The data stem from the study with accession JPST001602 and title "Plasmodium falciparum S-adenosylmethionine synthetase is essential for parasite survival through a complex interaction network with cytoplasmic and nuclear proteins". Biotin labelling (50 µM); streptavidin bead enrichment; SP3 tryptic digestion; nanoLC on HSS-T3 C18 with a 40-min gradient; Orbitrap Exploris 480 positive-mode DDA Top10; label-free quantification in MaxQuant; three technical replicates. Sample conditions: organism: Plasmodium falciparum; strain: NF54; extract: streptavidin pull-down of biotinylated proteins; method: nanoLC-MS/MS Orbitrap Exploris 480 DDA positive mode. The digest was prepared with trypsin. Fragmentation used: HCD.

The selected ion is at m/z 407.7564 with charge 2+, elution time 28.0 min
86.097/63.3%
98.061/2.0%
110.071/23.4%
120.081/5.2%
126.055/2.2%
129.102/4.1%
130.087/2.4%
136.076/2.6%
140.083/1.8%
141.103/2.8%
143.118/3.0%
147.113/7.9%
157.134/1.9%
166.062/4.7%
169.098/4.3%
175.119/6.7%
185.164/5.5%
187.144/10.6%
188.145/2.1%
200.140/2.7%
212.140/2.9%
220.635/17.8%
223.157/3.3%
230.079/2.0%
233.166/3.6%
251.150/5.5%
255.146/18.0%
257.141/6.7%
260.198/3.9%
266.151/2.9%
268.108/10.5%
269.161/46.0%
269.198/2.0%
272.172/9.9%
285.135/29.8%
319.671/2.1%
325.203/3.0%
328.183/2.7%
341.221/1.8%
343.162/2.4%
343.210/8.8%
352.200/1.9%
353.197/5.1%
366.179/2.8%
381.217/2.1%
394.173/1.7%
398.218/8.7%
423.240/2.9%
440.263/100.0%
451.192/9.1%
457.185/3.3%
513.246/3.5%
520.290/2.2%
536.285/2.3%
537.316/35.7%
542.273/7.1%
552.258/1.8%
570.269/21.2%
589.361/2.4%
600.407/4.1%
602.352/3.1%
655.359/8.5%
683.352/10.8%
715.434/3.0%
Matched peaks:
147.11 → y1 +K
260.20 → y2 +L
600.41 → y5 +LNI
328.18 → b3 +DVL
129.10 → y1-H2O
130.09 → y1-NH3
86.10 → imm(L/I)
What it could be:
- DVLNILK, 0.60
Further peaks fit a co-eluting peptide: FHLDGIPPAPR (3+, m/z 407.23): y1 175.12, y2 272.17, b2 285.14, y3 343.21, b3 398.22, y4 440.26, b4 513.25, y5 537.32, b5 570.27, b6 683.35